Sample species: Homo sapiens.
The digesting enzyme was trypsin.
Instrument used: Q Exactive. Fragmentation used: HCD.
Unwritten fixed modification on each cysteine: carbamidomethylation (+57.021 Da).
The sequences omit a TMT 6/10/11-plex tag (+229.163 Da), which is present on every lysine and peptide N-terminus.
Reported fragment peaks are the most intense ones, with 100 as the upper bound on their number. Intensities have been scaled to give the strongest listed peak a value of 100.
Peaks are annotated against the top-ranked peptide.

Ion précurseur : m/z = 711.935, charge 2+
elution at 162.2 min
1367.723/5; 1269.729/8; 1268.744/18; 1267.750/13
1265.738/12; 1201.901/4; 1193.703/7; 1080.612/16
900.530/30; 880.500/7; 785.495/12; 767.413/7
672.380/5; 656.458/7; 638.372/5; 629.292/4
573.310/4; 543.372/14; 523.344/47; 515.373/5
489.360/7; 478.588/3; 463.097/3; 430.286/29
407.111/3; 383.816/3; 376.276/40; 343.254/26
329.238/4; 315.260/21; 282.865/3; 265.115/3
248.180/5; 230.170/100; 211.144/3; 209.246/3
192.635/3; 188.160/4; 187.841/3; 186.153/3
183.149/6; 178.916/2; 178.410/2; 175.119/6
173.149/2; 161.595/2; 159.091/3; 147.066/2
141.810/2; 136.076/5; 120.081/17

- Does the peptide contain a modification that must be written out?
  No, none to report.

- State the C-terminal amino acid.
  Lysine (K).

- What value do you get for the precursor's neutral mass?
  That works out to 1421.855 Da: (m/z − 1.00728) × 2.

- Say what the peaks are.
  376.276 -> y1+, 523.344 -> y2+, 638.372 -> y3+, 767.413 -> y4+, 880.500 -> y5+, 1080.612 -> y7+, 343.254 -> b1+, 430.286 -> b2+, 543.372 -> b3+, 656.458 -> b4+, 785.495 -> b5+, 900.530 -> b6+, 315.260 -> a1+, 515.373 -> a3+, 120.081 -> imm(F), 230.170 -> tag ion

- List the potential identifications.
  1. LSLLEDFK (confidence 99%)

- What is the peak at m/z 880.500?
  m/z 880.500, ion y5+, the last 5 residues (LEDFK), charge 1+.

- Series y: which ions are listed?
  y1, y2, y3, y4, y5 and y7.

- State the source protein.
  Centrosomal protein of 128 kDa (CEP128, Q6ZU80), residues 976 to 983.